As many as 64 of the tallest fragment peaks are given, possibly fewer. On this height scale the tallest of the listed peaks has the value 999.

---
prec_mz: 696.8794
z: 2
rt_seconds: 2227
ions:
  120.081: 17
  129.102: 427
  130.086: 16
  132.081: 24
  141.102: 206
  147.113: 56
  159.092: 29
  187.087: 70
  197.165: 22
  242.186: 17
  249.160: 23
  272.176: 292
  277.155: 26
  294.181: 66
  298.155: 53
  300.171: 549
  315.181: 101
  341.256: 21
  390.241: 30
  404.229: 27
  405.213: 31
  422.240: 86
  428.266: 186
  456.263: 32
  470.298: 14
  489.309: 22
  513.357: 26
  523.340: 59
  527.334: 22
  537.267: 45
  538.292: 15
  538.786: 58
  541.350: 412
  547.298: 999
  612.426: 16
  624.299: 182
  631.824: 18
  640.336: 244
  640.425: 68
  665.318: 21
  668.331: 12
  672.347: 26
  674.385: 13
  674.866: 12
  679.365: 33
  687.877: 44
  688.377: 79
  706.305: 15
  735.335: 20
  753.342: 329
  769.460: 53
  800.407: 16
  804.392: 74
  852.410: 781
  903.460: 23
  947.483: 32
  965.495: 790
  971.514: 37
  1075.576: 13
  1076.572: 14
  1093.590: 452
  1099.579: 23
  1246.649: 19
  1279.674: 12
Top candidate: LWKIVESDQFK 99%
Molecular formula: C66H101N15O18; Calculated monoisotopic mass: 1391.7449 Da; Precursor error: -0.5 ppm; Precursor neutral mass: 1391.744 Da; Order taken from the database: none
Ions assigned: [(120.081, "Imm-F"), (129.102, "y(1)-H2O+"), (130.086, "y(1)-NH3+"), (147.113, "y(1)+"), (159.092, "Imm-W"), (242.186, "int KI"), (272.176, "a(2)+"), (277.155, "y(2)-NH3+"), (294.181, "y(2)+"), (300.171, "b(2)+"), (315.181, "int WK"), (341.256, "int KIV"), (404.229, "y(3)-H2O+"), (405.213, "y(3)-NH3+"), (422.240, "y(3)+"), (428.266, "b(3)+"), (470.298, "int KIVE"), (513.357, "a(4)+"), (523.340, "b(4)-H2O+"), (527.334, "int WKIV"), (537.267, "y(4)+"), (538.292, "y(9)-H2O++"), (538.786, "y(9)-NH3++"), (541.350, "b(4)+"), (547.298, "y(9)++"), (612.426, "a(5)+"), (624.299, "y(5)+"), (631.824, "y(10)-NH3++"), (640.336, "y(10)++"), (640.425, "b(5)+"), (687.877, "prec-H2O++"), (735.335, "y(6)-H2O+"), (753.342, "y(6)+"), (769.460, "b(6)+"), (852.410, "y(7)+"), (947.483, "y(8)-H2O+"), (965.495, "y(8)+"), (971.514, "b(8)+"), (1075.576, "y(9)-H2O+"), (1076.572, "y(9)-NH3+"), (1093.590, "y(9)+"), (1099.579, "b(9)+"), (1246.649, "b(10)+"), (1279.674, "y(10)+")]

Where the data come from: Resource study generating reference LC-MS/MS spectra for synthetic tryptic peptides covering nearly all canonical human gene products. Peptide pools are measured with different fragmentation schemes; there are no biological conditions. Experimental condition: run type: standard. Method used for fragmentation: HCD. These are synthetic peptides, not a digest.